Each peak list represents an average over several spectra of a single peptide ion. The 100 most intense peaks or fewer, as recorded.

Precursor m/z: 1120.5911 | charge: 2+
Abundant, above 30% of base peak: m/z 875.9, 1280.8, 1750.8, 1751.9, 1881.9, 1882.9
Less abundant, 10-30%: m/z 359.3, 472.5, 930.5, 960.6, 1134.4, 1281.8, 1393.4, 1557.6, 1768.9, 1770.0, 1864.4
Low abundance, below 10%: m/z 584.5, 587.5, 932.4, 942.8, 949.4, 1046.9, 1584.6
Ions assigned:
359.3	y3 or b3-H2O
472.5	y4
587.5	b5
875.9	y16++
942.8	b8-H2O
960.6	b8
1280.8	y12
1281.8	y12 M+1
1584.6	b14
1750.8	y16
1751.9	y16 M+1
1768.9	b16
1881.9	b17
1882.9	b17 M+1
Interpretation: FTQLPPYIFSGADFALIPSR
Conf.: good
Calculated mass: 2239.1677 Da | Cleavages seen: 6 of 19 | Order not shown by the fragments: F1-L4, P6-I8, F9-F14, A15-L16, P18-R20

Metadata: The sample comes from Schizosaccharomyces pombe. Fragmentation mode: CID. Low-resolution MS/MS; allow 0.5 m/z on fragment masses.